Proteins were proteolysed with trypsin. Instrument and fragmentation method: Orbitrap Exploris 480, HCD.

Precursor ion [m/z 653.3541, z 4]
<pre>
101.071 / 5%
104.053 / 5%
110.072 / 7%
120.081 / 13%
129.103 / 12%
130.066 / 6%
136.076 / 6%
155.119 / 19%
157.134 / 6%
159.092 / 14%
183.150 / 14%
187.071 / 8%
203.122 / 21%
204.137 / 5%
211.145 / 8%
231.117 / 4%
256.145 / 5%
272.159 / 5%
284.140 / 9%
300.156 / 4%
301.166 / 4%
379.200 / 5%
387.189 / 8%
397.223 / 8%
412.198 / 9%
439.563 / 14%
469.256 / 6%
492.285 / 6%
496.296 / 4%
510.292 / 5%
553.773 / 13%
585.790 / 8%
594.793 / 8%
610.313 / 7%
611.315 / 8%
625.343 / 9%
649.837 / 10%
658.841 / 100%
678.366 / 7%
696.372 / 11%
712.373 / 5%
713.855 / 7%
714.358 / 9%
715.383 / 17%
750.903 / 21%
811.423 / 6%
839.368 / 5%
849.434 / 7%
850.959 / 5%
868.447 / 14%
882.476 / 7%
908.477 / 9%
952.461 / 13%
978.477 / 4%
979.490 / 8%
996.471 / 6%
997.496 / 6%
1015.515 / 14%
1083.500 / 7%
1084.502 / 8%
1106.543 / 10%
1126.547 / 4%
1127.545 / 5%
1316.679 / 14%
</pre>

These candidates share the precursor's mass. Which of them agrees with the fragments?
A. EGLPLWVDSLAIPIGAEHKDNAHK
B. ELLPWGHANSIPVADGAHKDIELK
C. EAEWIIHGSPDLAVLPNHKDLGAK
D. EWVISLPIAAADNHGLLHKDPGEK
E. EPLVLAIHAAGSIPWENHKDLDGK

A
Matches (b and y ions) = 19 for A, 1 for B, 1 for C, 0 for D and 1 for E.

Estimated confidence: very strong, 99%
Assigned peaks:
y4 469.26
y6 712.37
y7 849.43
y8 978.48
y10 1106.54
y10^2 553.77
y11^2 610.31
y12 1316.68
y12^2 658.84
y12^3 439.56
y13^2 715.38
y14^2 750.90
y16^2 850.96
y17^2 908.48
b2 187.07
b3 300.16
b5 510.29
b6 696.37
b9 997.50
y1-18 129.10
y12-18^2 649.84
b4-18 379.20
b5-18 492.29
b6-18 678.37
b9-18 979.49
a3 272.16
LP-28 internal 183.15
LP internal 211.15
DSLA internal 387.19
PLW internal 397.22
PLWV internal 496.30
H immonium 110.07
W immonium 159.09